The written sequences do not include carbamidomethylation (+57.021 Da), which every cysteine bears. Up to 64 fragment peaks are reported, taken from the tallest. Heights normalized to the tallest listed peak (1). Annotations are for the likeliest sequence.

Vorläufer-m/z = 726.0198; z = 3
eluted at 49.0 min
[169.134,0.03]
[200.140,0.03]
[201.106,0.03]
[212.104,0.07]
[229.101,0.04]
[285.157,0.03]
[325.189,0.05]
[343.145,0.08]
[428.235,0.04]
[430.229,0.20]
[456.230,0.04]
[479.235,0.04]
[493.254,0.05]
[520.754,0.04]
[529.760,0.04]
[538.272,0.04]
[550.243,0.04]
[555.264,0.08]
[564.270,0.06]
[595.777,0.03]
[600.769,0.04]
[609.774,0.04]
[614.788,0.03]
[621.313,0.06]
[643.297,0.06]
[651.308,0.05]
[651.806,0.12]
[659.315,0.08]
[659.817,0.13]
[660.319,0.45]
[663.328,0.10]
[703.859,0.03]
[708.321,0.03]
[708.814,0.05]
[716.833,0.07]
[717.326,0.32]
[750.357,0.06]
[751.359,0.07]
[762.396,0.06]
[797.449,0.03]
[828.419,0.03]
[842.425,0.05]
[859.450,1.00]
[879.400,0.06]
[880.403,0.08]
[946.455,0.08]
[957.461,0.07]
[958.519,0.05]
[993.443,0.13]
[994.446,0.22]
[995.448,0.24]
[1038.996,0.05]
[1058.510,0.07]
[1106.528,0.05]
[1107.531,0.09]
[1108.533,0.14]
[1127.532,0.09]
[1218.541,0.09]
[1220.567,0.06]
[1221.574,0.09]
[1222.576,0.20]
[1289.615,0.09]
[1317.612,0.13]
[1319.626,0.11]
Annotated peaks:
550.243 y4
663.328 y5 +L
762.396 y6 +V
859.450 y7 +P
430.229 y7^2
958.519 y8 +V
946.455 y17^2
1038.996 y19^2 +GQ
285.157 b3 +VGQ
828.419 b9
957.461 b10 +E
479.235 b10^2
1058.510 b11 +T
529.760 b11^2
1218.541 b12 +C
609.774 b12^2
1317.612 b13 +V
659.315 b13^2
842.425 y7-NH3
520.754 b11-H2O^2
600.769 b12-H2O^2
1289.615 a13
456.230 internal CVPV
Proposed peptides:
  VGQGGARMAETCVPVLRCNT (prob. 99%)
Modifications: only the fixed ones; Formula: C87H150N30O29S3; Precursor mass error: +1.3 ppm; Backbone bonds with an ion: 10 of 19; Protein match: Uromodulin (UMOD, P07911); Precursor neutral mass: 2175.038 Da; Peptide ends: one end was not made by the enzyme

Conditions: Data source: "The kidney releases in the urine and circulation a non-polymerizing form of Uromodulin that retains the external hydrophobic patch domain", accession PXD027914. Origin (species): Homo sapiens. Experimental condition: method: Orbitrap Fusion Lumos, chymotrypsin digest, EThcD. The protease here was chymotrypsin. The method of fragmentation was HCD.